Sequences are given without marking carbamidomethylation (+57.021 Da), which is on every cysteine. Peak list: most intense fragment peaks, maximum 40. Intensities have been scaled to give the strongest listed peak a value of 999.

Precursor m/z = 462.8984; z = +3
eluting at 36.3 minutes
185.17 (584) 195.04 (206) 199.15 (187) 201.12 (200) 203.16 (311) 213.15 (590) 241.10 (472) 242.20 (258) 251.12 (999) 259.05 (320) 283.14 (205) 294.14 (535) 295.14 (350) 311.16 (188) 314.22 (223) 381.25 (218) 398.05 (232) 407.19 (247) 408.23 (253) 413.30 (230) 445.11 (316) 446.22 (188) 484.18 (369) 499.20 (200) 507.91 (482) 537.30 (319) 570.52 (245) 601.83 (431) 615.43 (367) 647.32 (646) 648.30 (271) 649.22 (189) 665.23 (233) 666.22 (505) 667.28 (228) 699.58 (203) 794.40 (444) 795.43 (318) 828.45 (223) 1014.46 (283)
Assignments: 185.17 (b2), 398.05 (y6++), 484.18 (y4), 499.20 (y8-NH3++ or y8-H2O++), 507.91 (y8++), 601.83 (y10++), 647.32 (y5), 648.30 (y5 13C), 794.40 (y6), 1014.46 (y8)
Candidate: AITSGYFYHTAR
Posterior probability: 90%
Competing matches: none found
Modified residues: none; Molecular formula: C64H91N17O18; Monoisotopic mass: 1385.6728 Da; Error: +0.4 ppm; Explained intensity: 30%; Cleavages seen: 5 of 11; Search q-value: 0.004; Organism: Mus musculus

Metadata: Sample organism: Mus musculus. Conditions of this sample: material: oncogene-expressing (E1A, HRas G12V) mouse embryonic fibroblasts; genotype: Rnf144b knockdown (shRNA); medium: DMEM with 10% FBS. Digest: trypsin. Note that the data were acquired on Orbitrap Eclipse with HCD fragmentation. Fragment tolerance: 0.5 m/z.